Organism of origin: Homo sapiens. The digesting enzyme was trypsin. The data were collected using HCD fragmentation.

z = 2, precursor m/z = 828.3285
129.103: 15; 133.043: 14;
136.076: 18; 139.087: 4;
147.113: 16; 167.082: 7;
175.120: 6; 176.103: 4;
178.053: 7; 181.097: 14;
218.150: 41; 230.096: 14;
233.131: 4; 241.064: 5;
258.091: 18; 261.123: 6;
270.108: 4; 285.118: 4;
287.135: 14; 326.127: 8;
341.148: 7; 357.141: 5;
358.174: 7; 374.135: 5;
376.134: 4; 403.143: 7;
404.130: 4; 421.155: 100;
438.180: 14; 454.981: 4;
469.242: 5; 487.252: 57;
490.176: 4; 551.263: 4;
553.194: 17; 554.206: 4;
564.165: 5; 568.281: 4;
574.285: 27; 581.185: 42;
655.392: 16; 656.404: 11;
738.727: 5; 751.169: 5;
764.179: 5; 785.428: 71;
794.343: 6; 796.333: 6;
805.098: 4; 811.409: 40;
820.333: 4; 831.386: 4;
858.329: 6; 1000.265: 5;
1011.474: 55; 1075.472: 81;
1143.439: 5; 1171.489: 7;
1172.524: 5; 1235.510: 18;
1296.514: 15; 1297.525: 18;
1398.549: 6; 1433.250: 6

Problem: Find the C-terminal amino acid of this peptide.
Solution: K, that is, lysine.

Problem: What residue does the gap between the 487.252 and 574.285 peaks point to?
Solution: The gap amounts to 87.033; the matching residue is serine (S) at residue mass 87.032.

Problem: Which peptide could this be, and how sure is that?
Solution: C[Carbamidomethyl]PYC[Carbamidomethyl]PM[Oxidation]EQSPGDAK
Certainty: secure

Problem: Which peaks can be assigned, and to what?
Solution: 129.103 (y1-H2O), 133.043 (a1), 136.076 (immonium Y), 147.113 (y1), 218.150 (y2), 230.096 (a2), 233.131 (int. PY-CO), 258.091 (b2), 261.123 (int. PY), 270.108 (int. PGD), 341.148 (int. PGDA), 357.141 (int. SPGD), 403.143 (b3-H2O), 421.155 (b3), 469.242 (y5-H2O), 487.252 (y5), 553.194 (a4), 574.285 (y6), 581.185 (b4), 796.333 (prec-CH4SO++), 831.386 (y8), 1011.474 (y10-CH4SO), 1075.472 (y10), 1235.510 (y11)

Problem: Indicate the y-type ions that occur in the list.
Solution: y1, y2, y5, y6, y8, y10 and y11.

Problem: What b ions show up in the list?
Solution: b2, b3 and b4.

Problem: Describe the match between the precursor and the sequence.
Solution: The deviation from the calculated m/z of 828.3286 is -0.1 ppm.

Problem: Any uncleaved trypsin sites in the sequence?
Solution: No site was missed.